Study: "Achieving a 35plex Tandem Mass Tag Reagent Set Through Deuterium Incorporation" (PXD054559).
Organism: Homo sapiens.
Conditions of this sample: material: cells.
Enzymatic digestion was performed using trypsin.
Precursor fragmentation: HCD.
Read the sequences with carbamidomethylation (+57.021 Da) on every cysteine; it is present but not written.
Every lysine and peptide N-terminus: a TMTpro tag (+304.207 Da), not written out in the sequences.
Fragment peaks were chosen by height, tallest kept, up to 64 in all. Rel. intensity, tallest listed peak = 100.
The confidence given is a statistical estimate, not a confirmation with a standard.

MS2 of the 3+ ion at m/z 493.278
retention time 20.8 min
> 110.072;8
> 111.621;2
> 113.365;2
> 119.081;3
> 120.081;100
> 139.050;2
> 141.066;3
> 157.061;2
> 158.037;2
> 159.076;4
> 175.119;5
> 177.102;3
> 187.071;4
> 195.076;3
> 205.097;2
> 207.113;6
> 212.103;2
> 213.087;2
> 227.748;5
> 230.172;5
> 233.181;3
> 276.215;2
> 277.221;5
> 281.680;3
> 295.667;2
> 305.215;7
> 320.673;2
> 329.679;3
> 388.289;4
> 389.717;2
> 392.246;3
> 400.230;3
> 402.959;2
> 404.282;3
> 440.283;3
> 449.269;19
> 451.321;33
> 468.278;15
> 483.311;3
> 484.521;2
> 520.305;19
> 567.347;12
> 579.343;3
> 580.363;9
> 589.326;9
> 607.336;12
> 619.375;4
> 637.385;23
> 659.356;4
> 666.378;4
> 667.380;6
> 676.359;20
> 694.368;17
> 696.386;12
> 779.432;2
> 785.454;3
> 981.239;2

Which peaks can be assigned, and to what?
y1 +K	451.32
y2 +E	580.36
y3 +G	637.39
b1 +S	392.25
b2 +G	449.27
b3 +A	520.31
b4 +S	607.34
b5 +S	694.37
y2-H2O^2+	281.68
y3-H2O	619.38
b4-H2O	589.33
b5-H2O	676.36
a4	579.34
a5	666.38
internal AS-H2O	141.07
internal AS	159.08
internal FG-CO	177.10
internal GE	187.07
internal FG	205.10
immonium F	120.08
whole tag	305.22

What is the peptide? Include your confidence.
{"SGASSFGEK": "almost certain, 99%"}

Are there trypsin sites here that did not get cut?
None.

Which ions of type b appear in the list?
b1, b2, b3, b4 and b5.

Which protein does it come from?
Mediator of RNA polymerase II transcription subunit 16 (MED16, Q9Y2X0), residues 150 to 158.